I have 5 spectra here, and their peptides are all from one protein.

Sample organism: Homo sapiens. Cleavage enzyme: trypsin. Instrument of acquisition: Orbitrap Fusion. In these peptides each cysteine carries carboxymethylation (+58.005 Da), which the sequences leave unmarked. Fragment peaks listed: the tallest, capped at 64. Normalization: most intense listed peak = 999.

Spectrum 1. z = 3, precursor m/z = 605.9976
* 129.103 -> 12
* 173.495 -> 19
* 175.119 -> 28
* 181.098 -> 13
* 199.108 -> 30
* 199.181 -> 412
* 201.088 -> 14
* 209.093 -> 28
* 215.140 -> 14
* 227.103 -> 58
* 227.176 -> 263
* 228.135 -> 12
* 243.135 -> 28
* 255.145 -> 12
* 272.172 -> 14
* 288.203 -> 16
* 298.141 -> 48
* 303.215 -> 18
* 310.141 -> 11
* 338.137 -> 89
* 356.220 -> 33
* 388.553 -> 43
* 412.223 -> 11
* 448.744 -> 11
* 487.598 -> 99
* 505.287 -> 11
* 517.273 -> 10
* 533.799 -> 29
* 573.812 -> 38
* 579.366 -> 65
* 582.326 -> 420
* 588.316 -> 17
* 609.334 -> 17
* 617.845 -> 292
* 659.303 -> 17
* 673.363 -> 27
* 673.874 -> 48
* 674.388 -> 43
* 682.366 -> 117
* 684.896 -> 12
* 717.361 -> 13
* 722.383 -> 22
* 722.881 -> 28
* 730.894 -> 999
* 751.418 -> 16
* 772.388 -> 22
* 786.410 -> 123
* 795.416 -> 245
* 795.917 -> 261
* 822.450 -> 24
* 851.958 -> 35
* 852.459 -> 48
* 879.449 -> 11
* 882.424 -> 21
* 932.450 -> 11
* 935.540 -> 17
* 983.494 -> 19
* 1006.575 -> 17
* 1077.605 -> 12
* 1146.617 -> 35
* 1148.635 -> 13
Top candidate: LLEPEAPGLCRPPLPR, 0.99
Assignments:
y(13) 2+ 730.894
y(10) 2+ 582.326
a(2) 199.181
y(11) 2+ 617.845
b(2) 227.176
y(14) 2+ isotope 795.917
y(14) 2+ 795.416
y(14)-H2O 2+ 786.410
y(12) 2+ 682.366
y(13) 3+ 487.598
y(5) 579.366
internal EP 227.103
internal PEA 298.141
y(15) 2+ isotope 852.459
y(10)-NH3 2+ 573.812
y(10)-NH3 1146.617
y(15) 2+ 851.958
b(3) 356.220
internal EP-CO 199.108
y(9) 2+ 533.799
internal EP-H2O 209.093
y(1) 175.119
internal LE 243.135
y(13)-NH3 2+ isotope 722.881
y(12)-H2O 2+ 673.363
y(13)-NH3 2+ 722.383
y(11)-NH3 2+ 609.334
internal EA 201.088
y(2) 272.172
internal LE-CO 215.140
y(2)-NH3 255.145
y(7)-NH3 879.449
y(8) 2+ 505.287
y(7) 2+ 448.744

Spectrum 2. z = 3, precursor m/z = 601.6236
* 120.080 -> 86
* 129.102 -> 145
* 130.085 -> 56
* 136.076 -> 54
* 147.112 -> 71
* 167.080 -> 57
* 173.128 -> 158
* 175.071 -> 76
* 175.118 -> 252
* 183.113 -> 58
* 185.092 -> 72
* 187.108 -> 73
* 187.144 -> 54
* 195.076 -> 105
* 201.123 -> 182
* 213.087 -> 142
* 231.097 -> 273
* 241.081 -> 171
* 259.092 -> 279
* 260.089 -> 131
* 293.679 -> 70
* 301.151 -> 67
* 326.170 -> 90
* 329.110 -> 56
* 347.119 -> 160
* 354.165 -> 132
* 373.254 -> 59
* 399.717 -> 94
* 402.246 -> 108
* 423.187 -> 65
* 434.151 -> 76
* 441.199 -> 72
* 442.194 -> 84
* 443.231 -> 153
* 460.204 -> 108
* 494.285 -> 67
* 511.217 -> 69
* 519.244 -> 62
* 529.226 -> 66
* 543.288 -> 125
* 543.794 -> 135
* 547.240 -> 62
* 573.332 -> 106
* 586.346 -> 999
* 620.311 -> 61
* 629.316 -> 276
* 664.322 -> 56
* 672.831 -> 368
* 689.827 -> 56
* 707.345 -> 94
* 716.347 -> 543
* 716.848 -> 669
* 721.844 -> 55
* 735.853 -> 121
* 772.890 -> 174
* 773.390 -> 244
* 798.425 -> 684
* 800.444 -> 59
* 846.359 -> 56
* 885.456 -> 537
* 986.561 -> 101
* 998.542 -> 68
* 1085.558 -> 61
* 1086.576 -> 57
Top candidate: EELSSGDSLSPDPWKR, 0.99
Assignments:
y(4) 586.346
y(6) 798.425
y(13) 2+ isotope 716.848
y(13) 2+ 716.347
y(7) 885.456
y(12) 2+ 672.831
b(2) 259.092
y(11) 2+ 629.316
a(2) 231.097
y(1) 175.118
y(14) 2+ isotope 773.390
internal LS 201.123
y(14) 2+ 772.890
b(2)-H2O 241.081
internal SSGD 347.119
internal LS-CO 173.128
y(7) 2+ 443.231
internal PD 213.087
y(9) 2+ isotope 543.794
b(3)-H2O 354.165
internal SGD 260.089
y(9) 2+ 543.288
y(6) 2+ 399.717
y(13)-H2O 2+ 707.345
internal SS 175.071
internal SP 185.092
b(4)-H2O 441.199
y(4) 2+ 293.679
y(8) 998.542
y(11)-H2O 2+ 620.311
internal LS-H2O 183.113
internal SP-H2O 167.080
y(12)-NH3 2+ 664.322

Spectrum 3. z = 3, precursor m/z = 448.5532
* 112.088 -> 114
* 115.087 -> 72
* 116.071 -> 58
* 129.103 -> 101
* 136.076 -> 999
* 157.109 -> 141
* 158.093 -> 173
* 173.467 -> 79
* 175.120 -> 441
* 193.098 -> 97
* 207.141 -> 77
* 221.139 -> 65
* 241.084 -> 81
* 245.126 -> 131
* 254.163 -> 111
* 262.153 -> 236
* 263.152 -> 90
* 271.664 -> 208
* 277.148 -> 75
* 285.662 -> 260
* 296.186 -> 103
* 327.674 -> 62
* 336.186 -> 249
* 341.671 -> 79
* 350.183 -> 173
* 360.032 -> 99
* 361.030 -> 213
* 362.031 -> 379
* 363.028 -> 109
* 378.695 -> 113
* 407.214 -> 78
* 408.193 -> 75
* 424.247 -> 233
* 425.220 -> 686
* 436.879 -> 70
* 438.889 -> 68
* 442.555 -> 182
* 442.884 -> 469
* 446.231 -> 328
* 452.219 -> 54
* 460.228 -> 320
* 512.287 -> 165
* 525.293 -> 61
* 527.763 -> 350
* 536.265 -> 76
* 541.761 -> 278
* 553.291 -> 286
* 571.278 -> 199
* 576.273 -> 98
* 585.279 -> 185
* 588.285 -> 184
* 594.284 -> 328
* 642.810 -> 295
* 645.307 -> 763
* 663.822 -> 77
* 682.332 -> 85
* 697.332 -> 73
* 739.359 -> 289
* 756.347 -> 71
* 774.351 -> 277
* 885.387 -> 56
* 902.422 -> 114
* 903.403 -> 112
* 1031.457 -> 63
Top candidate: RRQEEGYYSR, 0.99
Assignments:
imm. Y 136.076
y(5) 645.307
y(3) 425.220
parent-NH3 3+ 442.884
y(1) 175.120
y(9) 2+ 594.284
b(7) 2+ 460.228
b(6)-NH3 739.359
b(4)-NH3 553.291
b(8) 2+ 541.761
y(6) 774.351
b(4) 2+ 285.662
y(2) 262.153
b(3)-NH3 424.247
b(9) 2+ 585.279
y(4) 588.285
parent-H2O 3+ 442.555
y(1)-NH3 158.093
b(5) 2+ 350.183
b(2) 2+ 157.109
y(2)-NH3 245.126
imm. R-NH3 112.088
b(7)-NH3 902.422
b(6) 2+ 378.695
y(7) 903.403
b(2)-NH3 296.186
b(9)-H2O 2+ 576.273
b(5)-NH3 682.332
b(5)-NH3 2+ 341.671
y(3)-H2O 407.214
b(4)-NH3 2+ 277.148
y(3)-NH3 408.193
y(6)-H2O 756.347
b(3) 2+ 221.139
y(8) 1031.457
y(7)-H2O 885.387

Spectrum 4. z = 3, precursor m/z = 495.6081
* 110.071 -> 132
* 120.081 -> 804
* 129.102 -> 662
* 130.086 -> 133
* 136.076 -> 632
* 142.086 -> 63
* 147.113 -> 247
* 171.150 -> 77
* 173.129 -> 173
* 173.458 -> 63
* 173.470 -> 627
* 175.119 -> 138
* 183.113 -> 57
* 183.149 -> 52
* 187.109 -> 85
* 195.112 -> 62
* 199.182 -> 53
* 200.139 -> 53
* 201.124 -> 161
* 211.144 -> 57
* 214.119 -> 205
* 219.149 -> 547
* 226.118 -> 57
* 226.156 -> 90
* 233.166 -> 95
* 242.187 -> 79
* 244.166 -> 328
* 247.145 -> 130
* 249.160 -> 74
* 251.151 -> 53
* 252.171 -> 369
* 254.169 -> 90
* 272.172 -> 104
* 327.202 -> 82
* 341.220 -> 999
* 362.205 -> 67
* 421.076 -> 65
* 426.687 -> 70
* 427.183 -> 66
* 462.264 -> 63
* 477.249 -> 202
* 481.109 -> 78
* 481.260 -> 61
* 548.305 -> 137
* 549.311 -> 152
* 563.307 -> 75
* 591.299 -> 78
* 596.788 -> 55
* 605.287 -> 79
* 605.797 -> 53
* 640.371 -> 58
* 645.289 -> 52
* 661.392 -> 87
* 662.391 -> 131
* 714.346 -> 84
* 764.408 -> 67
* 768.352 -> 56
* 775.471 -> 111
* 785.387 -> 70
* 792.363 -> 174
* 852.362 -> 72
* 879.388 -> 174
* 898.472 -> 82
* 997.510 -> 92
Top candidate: FVLKNENDAIPPK, 0.99
Assignments:
y(3) 341.220
imm. F 120.081
y(1)-H2O 129.102
a(2) 219.149
y(2) 244.166
y(1) 147.113
y(1)-NH3 130.086
b(2) 247.145
y(9) 997.510
y(2)-H2O 226.156
y(10) 2+ 563.307
y(6) 640.371
Likely co-fragmented peptide: VNIISVTNK, 2+, precursor 494.30. Ions: b(2) 214.119, b(3) 327.202, y(3) 362.205, y(5) 548.305, y(6) 661.392

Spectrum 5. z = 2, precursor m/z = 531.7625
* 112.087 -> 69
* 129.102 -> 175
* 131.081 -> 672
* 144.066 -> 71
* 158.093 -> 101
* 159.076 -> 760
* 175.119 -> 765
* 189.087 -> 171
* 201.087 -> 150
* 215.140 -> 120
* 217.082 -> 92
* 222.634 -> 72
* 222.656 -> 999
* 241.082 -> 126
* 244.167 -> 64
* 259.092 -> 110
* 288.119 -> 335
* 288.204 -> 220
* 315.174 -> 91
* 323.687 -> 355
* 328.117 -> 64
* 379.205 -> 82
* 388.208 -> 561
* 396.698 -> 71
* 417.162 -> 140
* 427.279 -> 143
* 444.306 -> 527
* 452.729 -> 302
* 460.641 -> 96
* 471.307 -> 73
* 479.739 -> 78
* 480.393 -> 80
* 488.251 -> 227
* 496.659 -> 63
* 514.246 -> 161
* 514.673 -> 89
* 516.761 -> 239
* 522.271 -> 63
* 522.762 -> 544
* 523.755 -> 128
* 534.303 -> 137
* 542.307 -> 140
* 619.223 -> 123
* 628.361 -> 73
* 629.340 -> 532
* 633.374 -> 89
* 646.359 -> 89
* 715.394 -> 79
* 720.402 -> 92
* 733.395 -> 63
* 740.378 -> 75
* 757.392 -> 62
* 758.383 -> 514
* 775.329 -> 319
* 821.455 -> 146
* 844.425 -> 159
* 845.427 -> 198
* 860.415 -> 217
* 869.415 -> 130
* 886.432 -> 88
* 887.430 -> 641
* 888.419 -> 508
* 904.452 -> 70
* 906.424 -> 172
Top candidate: SAEESDRLR, 0.99
Assignments:
y(1) 175.119
b(2) 159.076
a(2) 131.081
y(7)-NH3 887.430
y(6) 2+ 388.208
parent-H2O 2+ 522.762
y(5)-NH3 629.340
y(3) 444.306
y(6)-NH3 758.383
b(8) 888.419
y(5) 2+ 323.687
b(3) 288.119
b(7) 775.329
y(7) 2+ 452.729
y(8) 2+ 488.251
y(2) 288.204
a(8) 860.415
internal ES-CO 189.087
internal AE 201.087
y(3)-NH3 427.279
y(4)-NH3 542.307
b(4) 417.162
internal EE-H2O 241.082
b(6) 619.223
internal EE 259.092
y(1)-NH3 158.093
internal ES 217.082
y(5)-NH3 2+ 315.174
y(5) 646.359
y(7)-H2O 886.432
y(6)-H2O 2+ 379.205
y(8)-NH3 2+ 479.739
y(5)-H2O 628.361
y(7) 904.452
imm. R-NH3 112.087
y(6)-H2O 757.392

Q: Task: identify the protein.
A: Afadin (AFDN, P55196).